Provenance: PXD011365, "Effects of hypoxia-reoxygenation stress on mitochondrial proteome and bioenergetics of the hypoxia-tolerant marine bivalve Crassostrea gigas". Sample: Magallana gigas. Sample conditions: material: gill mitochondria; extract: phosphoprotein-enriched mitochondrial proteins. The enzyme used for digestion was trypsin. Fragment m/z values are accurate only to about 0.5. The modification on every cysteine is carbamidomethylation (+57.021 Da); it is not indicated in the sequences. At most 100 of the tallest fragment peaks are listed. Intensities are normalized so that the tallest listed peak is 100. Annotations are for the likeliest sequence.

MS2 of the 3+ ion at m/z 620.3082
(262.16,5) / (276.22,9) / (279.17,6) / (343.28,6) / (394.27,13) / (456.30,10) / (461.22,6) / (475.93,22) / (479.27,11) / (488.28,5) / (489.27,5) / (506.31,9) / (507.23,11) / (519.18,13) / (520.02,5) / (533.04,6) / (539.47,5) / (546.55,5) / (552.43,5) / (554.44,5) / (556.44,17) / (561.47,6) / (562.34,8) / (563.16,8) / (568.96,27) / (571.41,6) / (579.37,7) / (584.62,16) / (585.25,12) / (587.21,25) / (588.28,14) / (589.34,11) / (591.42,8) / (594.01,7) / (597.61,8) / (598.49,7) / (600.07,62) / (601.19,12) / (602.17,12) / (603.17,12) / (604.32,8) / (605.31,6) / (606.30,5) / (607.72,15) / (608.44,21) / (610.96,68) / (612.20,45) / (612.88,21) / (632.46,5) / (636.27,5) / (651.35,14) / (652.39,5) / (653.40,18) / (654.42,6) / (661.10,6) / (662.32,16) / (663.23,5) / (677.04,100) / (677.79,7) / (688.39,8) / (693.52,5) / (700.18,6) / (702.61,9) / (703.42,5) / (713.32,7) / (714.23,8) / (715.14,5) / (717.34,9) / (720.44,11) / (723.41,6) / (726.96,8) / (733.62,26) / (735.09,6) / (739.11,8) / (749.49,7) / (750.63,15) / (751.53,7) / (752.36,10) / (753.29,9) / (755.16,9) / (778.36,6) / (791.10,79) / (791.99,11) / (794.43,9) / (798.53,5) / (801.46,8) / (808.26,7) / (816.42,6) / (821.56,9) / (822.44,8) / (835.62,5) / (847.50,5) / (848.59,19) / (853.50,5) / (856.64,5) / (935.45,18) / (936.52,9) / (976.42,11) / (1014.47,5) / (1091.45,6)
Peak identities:
ion	m/z
y4	456.30
y8²⁺	475.93
y9²⁺ +W	568.96
y11²⁺ +ES	677.04
y12²⁺ +I	733.62
y13²⁺ +D	791.10
y14²⁺ +D	848.59
b2 +YD	279.17
b3 +D	394.27
b4 +I	507.23
b5 +E	636.27
b6 +S	723.41
b11²⁺	702.61
y7 or b13²⁺	794.43
What it could be:
1. YDDIESWRPQIPSPR	99%
Molecular formula: C83H123N23O26
Monoisotopic mass: 1857.9010 Da
Intensity explained: 28%
Bond coverage: 8 of 14
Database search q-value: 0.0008
Residues whose order the peaks leave open: R8-I11, P12-R15